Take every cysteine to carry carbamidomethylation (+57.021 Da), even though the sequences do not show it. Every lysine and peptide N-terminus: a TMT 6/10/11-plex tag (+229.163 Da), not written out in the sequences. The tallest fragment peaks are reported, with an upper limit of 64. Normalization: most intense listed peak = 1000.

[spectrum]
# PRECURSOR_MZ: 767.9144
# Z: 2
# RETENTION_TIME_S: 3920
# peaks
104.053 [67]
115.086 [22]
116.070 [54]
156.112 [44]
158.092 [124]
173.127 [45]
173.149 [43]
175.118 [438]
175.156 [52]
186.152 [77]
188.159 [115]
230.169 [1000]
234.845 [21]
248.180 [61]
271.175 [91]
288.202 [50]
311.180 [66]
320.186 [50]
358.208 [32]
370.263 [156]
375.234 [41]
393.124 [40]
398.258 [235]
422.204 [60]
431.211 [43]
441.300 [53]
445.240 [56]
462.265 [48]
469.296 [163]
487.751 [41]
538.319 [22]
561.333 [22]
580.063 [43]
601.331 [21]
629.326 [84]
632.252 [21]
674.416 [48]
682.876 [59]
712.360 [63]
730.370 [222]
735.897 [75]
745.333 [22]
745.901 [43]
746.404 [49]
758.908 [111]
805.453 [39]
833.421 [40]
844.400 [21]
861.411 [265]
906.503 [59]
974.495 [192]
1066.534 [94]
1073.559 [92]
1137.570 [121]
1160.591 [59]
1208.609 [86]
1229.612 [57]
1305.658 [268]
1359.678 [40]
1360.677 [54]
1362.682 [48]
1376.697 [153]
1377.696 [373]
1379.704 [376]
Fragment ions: 175.118 y1 +R, 288.202 y2 +L, 375.234 y3 +S, 462.265 y4 +S, 561.333 y5 +V, 674.416 y6 +L, 805.453 y7 +M, 906.503 y8 +T, 1066.534 y9 +C, 1137.570 y10 +A, 1208.609 y11 +A, 398.258 b2 +PA, 469.296 b3 +A, 629.326 b4 +C, 730.370 b5 +T, 861.411 b6 +M, 974.495 b7 +L, 1073.559 b8 +V, 1160.591 b9 +S, 158.092 y1-NH3, 271.175 y2-NH3, 358.208 y3-NH3, 445.240 y4-NH3, 712.360 b5-H2O, 1229.612 b10-H2O, 370.263 a2, 441.300 a3, 601.331 a4, 833.421 a6, 758.908 precursor-H2O²⁺, 393.124 int CTM, 104.053 immonium M, 230.169 intact tag
Call: PAACTMLVSSLR, 99%
Modified residues: only the fixed ones | Chemical formula: C62[13C]4H116N17[15N]O19S2 | Mass error: -4.4 ppm | Cleavages seen: 11 of 11 | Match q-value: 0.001 | Measured neutral mass: 1533.814 Da

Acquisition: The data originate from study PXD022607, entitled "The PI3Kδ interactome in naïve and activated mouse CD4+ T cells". The specimen is from Mus musculus. The peptides result from digestion with trypsin. Spectra were acquired by HCD fragmentation; the instrument was Q Exactive Plus.